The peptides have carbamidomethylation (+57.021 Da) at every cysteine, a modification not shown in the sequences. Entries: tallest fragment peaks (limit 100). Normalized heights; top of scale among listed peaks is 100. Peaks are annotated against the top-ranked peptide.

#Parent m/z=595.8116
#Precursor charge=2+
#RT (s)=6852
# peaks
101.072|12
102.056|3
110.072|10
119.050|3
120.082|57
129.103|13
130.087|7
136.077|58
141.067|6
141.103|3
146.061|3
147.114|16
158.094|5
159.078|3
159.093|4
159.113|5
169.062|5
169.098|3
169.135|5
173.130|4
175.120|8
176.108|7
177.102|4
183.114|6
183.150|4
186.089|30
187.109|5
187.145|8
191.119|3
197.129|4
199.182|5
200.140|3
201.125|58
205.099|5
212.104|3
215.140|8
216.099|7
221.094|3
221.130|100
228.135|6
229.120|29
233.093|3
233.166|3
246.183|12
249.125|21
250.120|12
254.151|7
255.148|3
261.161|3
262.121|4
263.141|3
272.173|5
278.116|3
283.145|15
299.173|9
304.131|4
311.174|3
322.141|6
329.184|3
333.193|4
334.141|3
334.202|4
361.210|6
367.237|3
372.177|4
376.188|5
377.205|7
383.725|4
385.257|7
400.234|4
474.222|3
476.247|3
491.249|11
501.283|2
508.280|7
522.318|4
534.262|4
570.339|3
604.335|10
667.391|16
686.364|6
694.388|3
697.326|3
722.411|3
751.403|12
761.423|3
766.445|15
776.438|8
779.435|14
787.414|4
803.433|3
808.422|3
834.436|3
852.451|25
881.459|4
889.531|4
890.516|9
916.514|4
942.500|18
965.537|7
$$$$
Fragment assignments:
- y1+, 147.11
- y2+, 246.18
- y3+, 361.21
- y4+, 508.28
- y6+, 722.41
- y7+, 779.44
- y8+, 942.50
- b2+, 249.13
- y1-H2O+, 129.10
- y1-NH3+, 130.09
- y4-NH3+, 491.25
- y5-NH3+, 604.34
- y7-H2O+, 761.42
- a2+, 221.13
- int(YGT-H2O), 304.13
- int(YGT), 322.14
- int(LFD), 376.19
- imm F, 120.08
- imm Y, 136.08
Best candidate: TFYGTLFDVK, 0.99
PTMs: none; Theoretical neutral mass: 1189.6019 Da; Error: +5.6 ppm; Intensity explained: 41%; Backbone bonds with an ion: 7 of 9; Organism: Candida albicans; Measured neutral mass: 1189.609 Da

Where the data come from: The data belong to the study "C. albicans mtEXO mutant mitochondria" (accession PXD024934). Sample from Candida albicans. Sample conditions: material: isolated mitochondria; extract: FASP trypsin digest. Enzyme used for proteolysis: trypsin. The measurements used LTQ Orbitrap Elite as the mass spectrometer and HCD for fragmentation.